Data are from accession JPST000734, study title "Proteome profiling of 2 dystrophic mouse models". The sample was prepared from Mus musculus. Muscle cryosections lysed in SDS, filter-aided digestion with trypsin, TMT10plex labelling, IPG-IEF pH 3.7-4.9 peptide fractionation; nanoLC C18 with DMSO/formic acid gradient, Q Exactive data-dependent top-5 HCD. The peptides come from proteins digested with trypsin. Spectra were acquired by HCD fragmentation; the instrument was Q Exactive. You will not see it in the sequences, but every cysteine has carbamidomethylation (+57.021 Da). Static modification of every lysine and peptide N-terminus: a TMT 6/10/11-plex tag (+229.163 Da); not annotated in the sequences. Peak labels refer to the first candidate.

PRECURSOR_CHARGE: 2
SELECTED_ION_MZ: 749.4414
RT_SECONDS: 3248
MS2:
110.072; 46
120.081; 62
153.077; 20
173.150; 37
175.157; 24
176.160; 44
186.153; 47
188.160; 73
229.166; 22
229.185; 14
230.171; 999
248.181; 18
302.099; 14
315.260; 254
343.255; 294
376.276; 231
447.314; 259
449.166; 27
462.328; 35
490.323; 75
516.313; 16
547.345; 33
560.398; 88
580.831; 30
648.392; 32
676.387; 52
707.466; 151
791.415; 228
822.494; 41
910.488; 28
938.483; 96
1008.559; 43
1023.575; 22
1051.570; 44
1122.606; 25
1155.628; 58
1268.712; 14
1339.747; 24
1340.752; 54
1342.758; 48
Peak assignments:
y1: 376.276
y2: 447.314
y3: 560.398
y4: 707.466
y5: 822.494
y7: 1008.559
y8: 1155.628
b1: 343.255
b2: 490.323
b3: 547.345
b4: 676.387
b5: 791.415
b6: 938.483
b7: 1051.570
b8: 1122.606
a1: 315.260
a2: 462.328
a4: 648.392
a6: 910.488
a7: 1023.575
int(GED): 302.099
int(FGED): 449.166
Imm-F: 120.081
cleaved tag: 230.171
Peptide matches: {"IFGEDFIAK": "99%"}
Mods: only the fixed ones | Precursor error: +2.5 ppm | Matched intensity: 86% | Bond coverage: 8 of 8 | Protein: Heat shock 70 kDa protein 12B (Hspa12b, Q9CZJ2) | Protein positions: 367-375 | Organism: Mus musculus | Observed mass: 1496.868 Da